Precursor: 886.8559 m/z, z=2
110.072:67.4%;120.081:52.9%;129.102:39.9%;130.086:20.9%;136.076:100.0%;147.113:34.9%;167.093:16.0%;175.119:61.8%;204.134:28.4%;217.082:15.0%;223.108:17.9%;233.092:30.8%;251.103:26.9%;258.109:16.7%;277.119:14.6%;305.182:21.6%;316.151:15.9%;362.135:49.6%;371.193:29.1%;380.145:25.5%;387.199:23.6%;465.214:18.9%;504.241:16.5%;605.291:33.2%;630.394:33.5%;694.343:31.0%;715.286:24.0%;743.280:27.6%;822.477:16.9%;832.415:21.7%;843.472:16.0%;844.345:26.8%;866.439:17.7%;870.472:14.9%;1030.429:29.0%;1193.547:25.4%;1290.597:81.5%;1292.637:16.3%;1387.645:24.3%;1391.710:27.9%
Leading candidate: C(+39.99)LEYGHWSYEC(+57.02)TGK
Estimated confidence: 35%
Alternatives: none
Assigned peaks:
- immonium Y, 136.076
- immonium H, 110.072
- int(SYE-H2O), 362.135
- y1-H2O+, 129.102
- y1+, 147.113
- y8+, 1030.429
- y2+, 204.134
- b6+, 743.280
- y7+, 844.345
- int(SYE), 380.145
- a6+, 715.286
- y3+, 305.182
- y1-NH3+, 130.086
- y4+, 465.214

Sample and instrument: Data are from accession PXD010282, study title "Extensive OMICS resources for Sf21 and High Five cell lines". Species listed for the study: Spodoptera frugiperda and Trichoplusia ni. Sample details: strain: Sf21; material: cells; extract: tryptic peptides, high pH reversed-phase prefractionated; method: MaxQuant Andromeda peak list, HCD FTMS. Enzyme used for proteolysis: trypsin. Processing: isotope clusters collapsed and converted to charge 1; other peaks left as measured.